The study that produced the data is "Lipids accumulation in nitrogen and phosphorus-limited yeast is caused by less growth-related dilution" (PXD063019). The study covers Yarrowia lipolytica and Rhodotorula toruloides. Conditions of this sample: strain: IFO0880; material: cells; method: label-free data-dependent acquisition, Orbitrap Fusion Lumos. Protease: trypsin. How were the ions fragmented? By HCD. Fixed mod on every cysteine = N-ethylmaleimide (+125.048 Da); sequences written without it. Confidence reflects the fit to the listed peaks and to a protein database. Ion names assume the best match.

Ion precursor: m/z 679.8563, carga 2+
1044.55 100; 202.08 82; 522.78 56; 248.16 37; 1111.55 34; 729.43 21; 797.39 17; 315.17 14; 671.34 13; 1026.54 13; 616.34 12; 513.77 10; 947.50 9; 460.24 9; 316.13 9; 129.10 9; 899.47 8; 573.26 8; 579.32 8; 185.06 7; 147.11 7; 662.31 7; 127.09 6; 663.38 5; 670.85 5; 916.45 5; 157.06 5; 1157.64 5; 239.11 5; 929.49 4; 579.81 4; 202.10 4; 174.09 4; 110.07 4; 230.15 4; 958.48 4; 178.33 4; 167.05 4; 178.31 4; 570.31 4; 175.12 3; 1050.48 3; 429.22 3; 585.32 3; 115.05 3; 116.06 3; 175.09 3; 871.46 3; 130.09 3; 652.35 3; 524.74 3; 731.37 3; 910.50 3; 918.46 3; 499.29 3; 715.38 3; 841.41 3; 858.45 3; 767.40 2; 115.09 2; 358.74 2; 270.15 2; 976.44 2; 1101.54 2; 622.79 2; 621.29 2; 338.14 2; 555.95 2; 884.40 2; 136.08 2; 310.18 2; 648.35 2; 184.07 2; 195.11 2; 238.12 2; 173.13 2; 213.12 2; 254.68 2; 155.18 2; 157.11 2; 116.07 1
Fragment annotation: 147.11 y1 +K, 248.16 y2 +T, 460.24 y4 +PD, 616.34 y5 +R, 729.43 y6 +L, 947.50 y7 +W[+31.9898], 1044.55 y8 +P, 522.78 y8(2+), 1157.64 y9 +L, 579.32 y9(2+), 202.08 b2 +SN, 315.17 b3 +L, 899.47 b7, 1111.55 b9 +PD, 129.10 y1-18, 130.09 y1-17, 230.15 y2-18, 929.49 y7-18, 1026.54 y8-18, 513.77 y8-18(2+), 570.31 y9-18(2+), 184.07 b2-18, 185.06 b2-17, 174.09 a2, 670.85 precursor-18(2+), 316.13 PW[+31.9898] internal, 429.22 LPW[+31.9898] internal, 585.32 PW[+31.9898]LR internal, 797.39 PW[+31.9898]LRPD internal
Candidate peptides:
1. SNLPW[+31.9898]LRPDTK	90%
Mods: dioxidation on W5 | Formula: C60H95N17O19 | Theoretical neutral mass: 1357.6990 Da | Matched intensity: 75%